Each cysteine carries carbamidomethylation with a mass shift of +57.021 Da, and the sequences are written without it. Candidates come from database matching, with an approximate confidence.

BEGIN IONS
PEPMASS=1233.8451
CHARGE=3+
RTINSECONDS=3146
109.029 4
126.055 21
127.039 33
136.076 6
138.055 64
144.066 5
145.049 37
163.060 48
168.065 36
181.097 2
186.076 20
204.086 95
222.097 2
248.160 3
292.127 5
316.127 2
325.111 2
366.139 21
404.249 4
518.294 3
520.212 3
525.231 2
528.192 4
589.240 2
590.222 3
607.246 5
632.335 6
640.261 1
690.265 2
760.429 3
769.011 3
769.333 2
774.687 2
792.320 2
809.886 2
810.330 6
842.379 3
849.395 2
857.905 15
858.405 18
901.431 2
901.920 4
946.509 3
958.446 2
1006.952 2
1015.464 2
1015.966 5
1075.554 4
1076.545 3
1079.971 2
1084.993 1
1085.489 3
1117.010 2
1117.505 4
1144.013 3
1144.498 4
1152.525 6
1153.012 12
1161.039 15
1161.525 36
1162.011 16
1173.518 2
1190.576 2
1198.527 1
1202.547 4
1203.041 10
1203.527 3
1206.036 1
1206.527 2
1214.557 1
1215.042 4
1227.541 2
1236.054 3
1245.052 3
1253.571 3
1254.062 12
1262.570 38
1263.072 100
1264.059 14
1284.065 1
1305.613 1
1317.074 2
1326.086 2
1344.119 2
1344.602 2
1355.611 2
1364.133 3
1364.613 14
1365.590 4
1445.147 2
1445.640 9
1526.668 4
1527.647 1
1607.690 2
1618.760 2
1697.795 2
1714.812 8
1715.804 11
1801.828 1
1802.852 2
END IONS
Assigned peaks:
248.160,y2 +TK
404.249,y4 +GV
518.294,y5 +N
632.335,y6 +N
760.429,y7 +K
946.509,y8 +W
1075.554,y9 +E
1190.576,y10 +D
1305.613,y11 +D
1714.812,y15
857.905,y15++
1801.828,y16 +S
901.431,y16++
958.446,y17++ +N
1015.464,y18++ +N
292.127,b2 +YQ
520.212,b4 +NN
607.246,b5 +S
1697.795,y15-NH3
849.395,y15-NH3++
1006.952,y18-NH3++
589.240,b5-H2O
590.222,b5-NH3
138.055,HexNAc fragment oxonium
144.066,HexNAc fragment oxonium
168.065,HexNAc-2H2O oxonium
186.076,HexNAc-H2O oxonium
204.086,HexNAc oxonium
366.139,HexHexNAc oxonium
528.192,Hex2HexNAc oxonium
1161.039,Y0++
1262.570,Y1++
1445.147,Y3++
316.127,int(EW)
525.231,int(PPTND)
640.261,int(PPTNDD)
136.076,imm Y
858.405,y15++ isotope
1015.966,y18++ isotope
1263.072,Y1++ isotope
1715.804,y15 isotope
Proposed sequence: YQN(HexNAc2Hex6)NSPPTNDDEWKNNGVTK 0.90
Mods: an N-glycan of composition HexNAc2Hex6 on N3 | Elemental formula: C150H231N31O77 | Error: +0.6 ppm | Bonds covered: 13 of 19 | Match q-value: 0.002 | Precursor neutral mass: 3698.513 Da | Stretches of unproven order: Y1-Q2, P6-N9, G17-V18, T19-K20

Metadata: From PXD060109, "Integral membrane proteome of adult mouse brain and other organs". Origin (species): Mus musculus. Sample details: genotype: wild type; material: bladder; extract: integral membrane fraction (carbonate-extracted); time: adult. Proteins were digested with trypsin.